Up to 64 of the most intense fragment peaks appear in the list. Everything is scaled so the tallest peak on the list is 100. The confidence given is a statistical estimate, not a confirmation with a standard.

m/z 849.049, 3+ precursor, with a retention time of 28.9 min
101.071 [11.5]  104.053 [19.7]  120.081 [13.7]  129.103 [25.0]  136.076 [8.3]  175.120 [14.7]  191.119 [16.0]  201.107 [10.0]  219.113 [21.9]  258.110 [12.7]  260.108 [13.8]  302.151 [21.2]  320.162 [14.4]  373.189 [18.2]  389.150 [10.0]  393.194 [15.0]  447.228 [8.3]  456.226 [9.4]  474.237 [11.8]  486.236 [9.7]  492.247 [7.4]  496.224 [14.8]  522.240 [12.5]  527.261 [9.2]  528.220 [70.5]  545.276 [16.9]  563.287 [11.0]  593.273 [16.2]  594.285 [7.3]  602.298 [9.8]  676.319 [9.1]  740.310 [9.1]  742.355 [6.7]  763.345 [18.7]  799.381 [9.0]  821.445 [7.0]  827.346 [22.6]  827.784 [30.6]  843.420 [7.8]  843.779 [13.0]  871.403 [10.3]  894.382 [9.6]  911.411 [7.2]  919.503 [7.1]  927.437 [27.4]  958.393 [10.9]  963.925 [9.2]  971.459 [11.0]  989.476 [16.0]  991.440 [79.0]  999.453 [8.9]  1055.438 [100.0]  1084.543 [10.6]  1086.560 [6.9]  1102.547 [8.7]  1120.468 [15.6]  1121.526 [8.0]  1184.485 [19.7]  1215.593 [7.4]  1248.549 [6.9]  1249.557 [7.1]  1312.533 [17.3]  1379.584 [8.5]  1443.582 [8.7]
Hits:
1) AFTATAGPGNTLMQEPMSM[Oxidation]AEAM[Oxidation]R 99%
Modified residues: oxidation on M19 and oxidation on M23
Formula: C104H169N29O37S4
Calculated mass: 2544.1117 Da
Intensity explained: 75%
Bonds covered: 16 of 23
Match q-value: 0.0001
Order taken from the database: A1-F2, A4-T5, G7-T11, A22-M23
Explained peaks:
m/z 101.071: immonium Q
m/z 104.053: immonium M
m/z 120.081: immonium F
m/z 175.120: y1
m/z 191.119: a2
m/z 201.107: b2-H2O
m/z 219.113: b2
m/z 258.110: internal QE
m/z 260.108: internal MQ
m/z 302.151: b3-H2O
m/z 320.162: b3
m/z 373.189: b4-H2O
m/z 389.150: internal MQE
m/z 393.194: y3
m/z 474.237: b5-H2O
m/z 492.247: b5
m/z 496.224: y9-CH4SO 2+
m/z 522.240: y4
m/z 528.220: y9 2+
m/z 545.276: b6-H2O
m/z 563.287: b6
m/z 593.273: y5
m/z 602.298: b7-H2O
m/z 740.310: y6
m/z 763.345: y7-CH4SO
m/z 827.346: y7
m/z 871.403: b10-NH3
m/z 894.382: y8-CH4SO
m/z 958.393: y8
m/z 971.459: b11-H2O
m/z 989.476: b11
m/z 991.440: y9-CH4SO
m/z 1055.438: y9
m/z 1084.543: b12-H2O
m/z 1102.547: b12
m/z 1184.485: y10
m/z 1215.593: b13-H2O
m/z 1248.549: y11-CH4SO
m/z 1249.557: y11-CH4SO M+1
m/z 1312.533: y11
m/z 1379.584: y12-CH4SO
m/z 1443.582: y12

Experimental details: The analysed material came from Desulfofundulus sp. TPOSR. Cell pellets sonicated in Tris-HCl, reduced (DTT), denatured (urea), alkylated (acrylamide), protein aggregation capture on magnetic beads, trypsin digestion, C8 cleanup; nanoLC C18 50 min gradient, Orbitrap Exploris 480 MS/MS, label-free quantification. The sample: strain: TPOSR (DSM 110707); genome: GCF_011393055.1; material: cells; treatment: lactate (20 mM) as electron donor; time: mid-exponential phase. The proteins were cleaved with trypsin. These are HCD spectra acquired on Orbitrap Exploris 480.